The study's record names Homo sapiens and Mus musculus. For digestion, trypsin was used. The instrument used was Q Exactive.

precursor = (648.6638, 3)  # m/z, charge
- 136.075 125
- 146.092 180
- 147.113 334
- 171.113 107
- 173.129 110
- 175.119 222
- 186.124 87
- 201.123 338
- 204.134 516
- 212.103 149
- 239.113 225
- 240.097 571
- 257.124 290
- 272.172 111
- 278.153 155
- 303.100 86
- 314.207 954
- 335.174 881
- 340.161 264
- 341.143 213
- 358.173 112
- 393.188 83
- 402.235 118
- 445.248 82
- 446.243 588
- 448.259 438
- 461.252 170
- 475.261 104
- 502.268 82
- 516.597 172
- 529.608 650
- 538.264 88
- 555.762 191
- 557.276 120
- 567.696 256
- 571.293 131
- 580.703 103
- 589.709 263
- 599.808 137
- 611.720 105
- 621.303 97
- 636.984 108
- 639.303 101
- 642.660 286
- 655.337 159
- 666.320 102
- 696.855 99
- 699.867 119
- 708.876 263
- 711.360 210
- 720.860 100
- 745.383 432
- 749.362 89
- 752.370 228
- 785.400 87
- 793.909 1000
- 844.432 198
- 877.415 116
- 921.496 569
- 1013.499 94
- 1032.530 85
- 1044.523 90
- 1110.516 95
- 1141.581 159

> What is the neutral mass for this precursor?
1942.970 Da, found by subtracting 1.00728 from the m/z and multiplying the difference by 3.

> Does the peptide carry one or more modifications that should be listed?
Negative.

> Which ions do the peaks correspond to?
147.113 -> y1 +K, 278.153 -> y2 +M, 446.243 -> y4 +PA, 711.360 -> y6 +HQ, 921.496 -> y8 +PL, 461.252 -> y8++, 696.855 -> y12++, 745.383 -> y13++ +P, 793.909 -> y14++ +P, 529.608 -> y14+++, 844.432 -> y15++ +T, 257.124 -> b2 +QQ, 358.173 -> b3 +T, 639.303 -> b6 +PPS, 557.276 -> y5-NH3, 1032.530 -> y9-NH3, 785.400 -> y14-NH3++, 239.113 -> b2-H2O, 240.097 -> b2-NH3, 340.161 -> b3-H2O, 341.143 -> b3-NH3, 621.303 -> b6-H2O, 749.362 -> b7-H2O, 877.415 -> b8-H2O, 642.660 -> p-H2O+++, 538.264 -> PPSQQ internal, 666.320 -> PPSQQQ internal

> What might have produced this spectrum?
QQTPPSQQQPLHQPAMK, near certain, 99%